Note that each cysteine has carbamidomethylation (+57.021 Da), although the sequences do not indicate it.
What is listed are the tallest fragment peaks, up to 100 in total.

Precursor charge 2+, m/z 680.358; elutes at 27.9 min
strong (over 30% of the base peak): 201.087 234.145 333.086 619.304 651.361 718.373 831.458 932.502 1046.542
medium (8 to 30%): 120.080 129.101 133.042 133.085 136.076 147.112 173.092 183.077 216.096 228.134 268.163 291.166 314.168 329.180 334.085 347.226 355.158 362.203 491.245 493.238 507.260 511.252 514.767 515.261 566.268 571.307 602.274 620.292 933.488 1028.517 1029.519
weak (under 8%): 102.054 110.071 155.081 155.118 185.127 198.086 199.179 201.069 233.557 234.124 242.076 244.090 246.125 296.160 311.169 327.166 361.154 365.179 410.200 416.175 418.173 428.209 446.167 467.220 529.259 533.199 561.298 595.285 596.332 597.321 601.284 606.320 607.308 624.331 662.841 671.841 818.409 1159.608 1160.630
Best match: EAINTIVQEAGSK
Estimated confidence: 0.99
Molecular formula: C57H98N16O22; Intensity explained: 66%; Bonds covered: 11 of 12; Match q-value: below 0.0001; Neutral mass: 1358.701 Da; Order not shown by the fragments: E1-A2
Assigned peaks: {"a1": 102.054, "y1-H2O": 129.101, "y1": 147.112, "a2": 173.092, "b2-H2O": 183.077, "int AI": 185.127, "int NT-H2O": 198.086, "b2": 201.087, "int NT": 216.096, "int IN": 228.134, "y2": 234.145, "y3": 291.166, "b3-H2O": 296.160, "int INT-H2O": 311.169, "b3": 314.168, "int INT": 329.180, "y4": 362.203, "b4-H2O": 410.200, "b4": 428.209, "y5": 491.245, "b5-H2O": 511.252, "y10-H2O++": 514.767, "y10-NH3++": 515.261, "b5": 529.259, "y11-H2O++": 571.307, "y6-NH3": 602.274, "y6": 619.304, "b6-H2O": 624.331, "prec-NH3++": 671.841, "y7": 718.373, "y8": 831.458, "y9": 932.502, "y10-NH3": 1029.519, "y10": 1046.542}

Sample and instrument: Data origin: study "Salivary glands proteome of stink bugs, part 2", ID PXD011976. Sample species: Nezara viridula. Salivary gland proteomes of two phytophagous stink bugs, the invasive brown marmorated stink bug and the native southern green stink bug, were characterised by LC-MS/MS to compare salivary protein functions relevant to plant-insect interactions. This part of the dataset holds the southern green stink bug sample. The enzyme used for digestion was trypsin. For these measurements the instrument was Q Exactive Plus.